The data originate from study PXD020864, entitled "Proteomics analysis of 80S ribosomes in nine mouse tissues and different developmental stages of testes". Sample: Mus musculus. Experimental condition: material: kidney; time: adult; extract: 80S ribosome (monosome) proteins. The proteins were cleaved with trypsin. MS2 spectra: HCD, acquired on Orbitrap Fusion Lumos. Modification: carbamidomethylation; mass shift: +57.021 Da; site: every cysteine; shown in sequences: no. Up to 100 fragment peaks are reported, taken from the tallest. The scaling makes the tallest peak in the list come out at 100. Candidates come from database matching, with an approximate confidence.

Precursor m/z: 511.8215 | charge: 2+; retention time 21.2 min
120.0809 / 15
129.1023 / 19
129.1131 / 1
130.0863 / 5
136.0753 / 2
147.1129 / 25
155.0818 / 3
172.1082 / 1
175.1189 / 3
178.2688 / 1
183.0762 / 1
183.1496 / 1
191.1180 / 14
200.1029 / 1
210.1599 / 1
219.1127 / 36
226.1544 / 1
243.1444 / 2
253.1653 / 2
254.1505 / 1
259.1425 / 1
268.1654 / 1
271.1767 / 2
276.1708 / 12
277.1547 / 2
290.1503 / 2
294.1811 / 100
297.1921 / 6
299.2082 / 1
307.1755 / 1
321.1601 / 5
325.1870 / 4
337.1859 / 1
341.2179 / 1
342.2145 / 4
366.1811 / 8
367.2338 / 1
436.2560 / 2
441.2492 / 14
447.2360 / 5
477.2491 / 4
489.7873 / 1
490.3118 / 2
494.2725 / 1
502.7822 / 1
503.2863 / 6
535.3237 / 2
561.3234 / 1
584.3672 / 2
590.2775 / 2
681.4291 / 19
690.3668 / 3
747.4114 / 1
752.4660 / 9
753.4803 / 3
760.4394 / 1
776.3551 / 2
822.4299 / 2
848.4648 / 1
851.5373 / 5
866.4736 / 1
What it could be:
1. (carb)-KVAPAPAVVK - high
2. K(carb)VAPAPAVVK - very low
The doubt is over which residue is modified.
Modified residues: carbamylation on the N-terminus; Chemical formula: C47H83N13O12; Calculated monoisotopic mass: 1021.6284 Da; Precursor error: +0.0 ppm; Share of listed intensity explained: 28%; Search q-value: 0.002; Protein match: Large ribosomal subunit protein eL8 (Rpl7a, P12970); Position in protein: 11-20; Order taken from the database: P4-V9
Annotation for the first candidate: 147.11 y1, 681.43 y7, 129.10 y1-H2O, 752.47 y8, 130.09 y1-NH3, 851.54 y9, 325.19 b3-NH3, 342.21 b3, 271.18 b2, 436.26 int PAPAV, 535.32 int PAPAVV, 253.17 b2-H2O, 172.11 b1, 337.19 int APAP, 254.15 b2-NH3, 341.22 y7^2, 268.17 int VAP, 367.23 int PAVV, 760.44 b8-NH3